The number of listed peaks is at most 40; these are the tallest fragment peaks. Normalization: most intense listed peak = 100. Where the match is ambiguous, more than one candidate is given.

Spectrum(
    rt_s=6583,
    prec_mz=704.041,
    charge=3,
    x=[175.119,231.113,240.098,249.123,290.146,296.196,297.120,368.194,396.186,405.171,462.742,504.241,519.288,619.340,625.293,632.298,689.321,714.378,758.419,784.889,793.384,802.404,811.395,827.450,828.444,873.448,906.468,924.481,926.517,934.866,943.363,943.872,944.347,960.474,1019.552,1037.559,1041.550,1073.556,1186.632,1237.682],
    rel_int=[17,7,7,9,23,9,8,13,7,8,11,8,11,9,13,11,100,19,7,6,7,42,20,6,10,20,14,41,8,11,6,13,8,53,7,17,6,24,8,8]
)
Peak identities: [(175.119, "y1+"), (290.146, "y2+"), (405.171, "y3+"), (504.241, "y4+"), (632.298, "y5+"), (689.321, "y6+"), (802.404, "y7+"), (873.448, "y8+"), (960.474, "y9+"), (1073.556, "y10+"), (1186.632, "y11+"), (811.395, "b8+"), (924.481, "b9+"), (1037.559, "b10+"), (1237.682, "b12+"), (240.098, "b2-H2O+"), (297.120, "b3-H2O+"), (396.186, "b4-H2O+"), (625.293, "b6-H2O+"), (793.384, "b8-H2O+"), (906.468, "b9-H2O+"), (1019.552, "b10-H2O+")]
Rank 1: EQGVQTPALILSALGQVDDR
Confidence: 0.99
Calculated mass: 2109.1066 Da; Matched intensity: 73%; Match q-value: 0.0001; Precursor neutral mass: 2109.101 Da; Residues the ladder does not order: E1-A8

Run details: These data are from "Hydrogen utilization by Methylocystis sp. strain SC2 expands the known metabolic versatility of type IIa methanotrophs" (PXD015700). In terms of species, the sample is from Methylocystis hydrogenophila. The protein sample was treated with trypsin for digestion. MS used: Q Exactive.